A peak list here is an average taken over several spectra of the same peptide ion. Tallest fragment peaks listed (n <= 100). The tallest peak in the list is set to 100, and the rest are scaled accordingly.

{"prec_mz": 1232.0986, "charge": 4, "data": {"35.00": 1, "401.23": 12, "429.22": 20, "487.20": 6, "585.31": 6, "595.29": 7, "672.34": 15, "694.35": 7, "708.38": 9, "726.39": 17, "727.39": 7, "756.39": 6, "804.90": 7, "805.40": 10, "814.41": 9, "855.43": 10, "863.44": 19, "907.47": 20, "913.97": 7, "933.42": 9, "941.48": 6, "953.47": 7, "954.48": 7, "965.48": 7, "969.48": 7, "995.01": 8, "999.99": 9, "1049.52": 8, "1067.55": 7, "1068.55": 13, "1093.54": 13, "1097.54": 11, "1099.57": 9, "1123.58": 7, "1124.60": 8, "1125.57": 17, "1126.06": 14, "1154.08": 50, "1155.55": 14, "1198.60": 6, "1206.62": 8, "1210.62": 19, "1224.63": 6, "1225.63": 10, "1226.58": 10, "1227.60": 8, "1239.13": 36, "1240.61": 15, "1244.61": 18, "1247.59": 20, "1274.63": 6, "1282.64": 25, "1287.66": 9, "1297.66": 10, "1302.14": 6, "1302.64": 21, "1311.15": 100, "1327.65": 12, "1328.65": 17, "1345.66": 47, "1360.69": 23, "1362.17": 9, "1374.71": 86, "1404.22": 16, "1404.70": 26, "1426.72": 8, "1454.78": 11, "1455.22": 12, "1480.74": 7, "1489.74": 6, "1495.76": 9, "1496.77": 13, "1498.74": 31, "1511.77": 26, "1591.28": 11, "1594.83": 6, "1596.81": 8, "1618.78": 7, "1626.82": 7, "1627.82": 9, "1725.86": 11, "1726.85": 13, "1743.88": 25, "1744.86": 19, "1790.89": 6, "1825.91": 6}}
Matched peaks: 401.23 [a4]; 429.22 [b4]; 585.31 [internal-PTTVW]; 595.29 [y5]; 672.34 [internal-PTTVWS]; 694.35 [y6]; 708.38 [b7-H2O]; 726.39 [b7]; 727.39 [b7 M+1]; 756.39 [y14(2+)]; 855.43 [b8]; 907.47 [y8]; 941.48 [a9]; 969.48 [b9]; 995.01 [y18(2+)]; 1068.55 [y19(2+)]; 1093.54 [y10]; 1097.54 [b10]; 1126.06 [y20(2+)]; 1206.62 [y11]; 1226.58 [b11-H2O]; 1227.60 [p-H2O(4+)]; 1244.61 [b11]; 1274.63 [y24-NH3(2+)]; 1302.64 [y25-H2O(2+)]; 1327.65 [b12-H2O]; 1328.65 [b12-NH3]; 1345.66 [b12]; 1374.71 [y13]; 1404.70 [y27(2+)]; 1455.22 [y28(2+)]; 1489.74 [y29-H2O(2+)]; 1498.74 [y29(2+)]; 1511.77 [y14]; 1626.82 [b15-H2O]; 1627.82 [b15-H2O M+1]; 1725.86 [b16-H2O]; 1726.85 [b16-NH3]; 1743.88 [b16]; 1744.86 [b16 M+1]; 1790.89 [y34(2+)]; 1825.91 [y17]
Rank 1: MSPLPTVENQFTPTTVWSTSVGSGIGN[Deamidated]FYSNLHPALADNVVYAADR
Confidence: 0.75
Other candidates: MSPLPTVEN[Deamidated]QFTPTTVWSTSVGSGIGNFYSNLHPALADNVVYAADR (0.05); MSPLPTVENQFTPTTVWSTSVGSGIGNFYSN[Deamidated]LHPALADNVVYAADR (0.05)

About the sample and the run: The biological material was derived from Escherichia coli. Spectra were acquired by HCD fragmentation.